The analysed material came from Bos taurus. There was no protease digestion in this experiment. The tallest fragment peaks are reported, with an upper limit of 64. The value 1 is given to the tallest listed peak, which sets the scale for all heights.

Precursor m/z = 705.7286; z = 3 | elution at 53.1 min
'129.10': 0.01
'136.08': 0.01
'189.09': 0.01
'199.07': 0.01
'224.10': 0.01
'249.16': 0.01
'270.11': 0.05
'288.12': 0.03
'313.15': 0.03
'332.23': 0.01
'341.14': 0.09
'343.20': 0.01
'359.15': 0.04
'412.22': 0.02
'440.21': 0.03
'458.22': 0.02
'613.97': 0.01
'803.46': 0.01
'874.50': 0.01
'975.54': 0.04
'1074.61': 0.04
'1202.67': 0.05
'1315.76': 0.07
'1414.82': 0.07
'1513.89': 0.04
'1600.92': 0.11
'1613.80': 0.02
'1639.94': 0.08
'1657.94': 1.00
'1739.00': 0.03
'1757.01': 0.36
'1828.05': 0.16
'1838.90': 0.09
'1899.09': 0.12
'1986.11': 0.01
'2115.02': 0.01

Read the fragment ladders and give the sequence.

Precursor m/z = 705.7286, charge = 3+, neutral mass = 2114.164 Da.

Start at 19.018 (water plus a proton) and follow the y series from the C-terminus:
y? 332.23: +313.21 = residues left unassigned
y? 803.46: +471.23 = residues left unassigned
y? 874.50: +71.04 = A
y? 975.54: +101.04 = T
y? 1074.61: +99.07 = V
y? 1202.67: +128.06 = Q
y? 1315.76: +113.09 = L/I
y? 1414.82: +99.06 = V
y? 1513.89: +99.07 = V
y? 1600.92: +87.03 = S
y? 1657.94: +57.02 = G
y? 1757.01: +99.07 = V
y? 1828.05: +71.04 = A
y? 1899.09: +71.04 = A
y? 1986.11: +87.02 = S
Last y -> MH+ (whole peptide): 129.06 = E

b series, N-terminal residue first, counted from a proton (1.007):
b? 288.12: +287.11 = maybe T + W; order not shown
b? 359.15: +71.03 = A
b? 458.22: +99.07 = V

Putting the steps together: ESAAVGSVVLQVTA<471.23><313.21>. This is not a full sequence. L stands for leucine or isoleucine, which have the same mass.

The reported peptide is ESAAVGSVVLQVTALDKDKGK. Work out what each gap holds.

471.23 Da is LDKD, whose residues add up to 471.233.
313.21 Da is KGK, whose residues add up to 313.211.
The peptide's calculated mass is 2114.158 Da.

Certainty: very high
Identified fragments:
332.23: y3
803.46: y7
874.50: y8
975.54: y9
1074.61: y10
1202.67: y11
1315.76: y12
1414.82: y13
1513.89: y14
1600.92: y15
1657.94: y16
1757.01: y17
1828.05: y18
1899.09: y19
1986.11: y20
288.12: b3
359.15: b4
458.22: b5
129.10: y1-H2O
1639.94: y16-H2O
1739.00: y17-H2O
199.07: b2-H2O
270.11: b3-H2O
341.14: b4-H2O
440.21: b5-H2O
189.09: a2
343.20: VGSV internal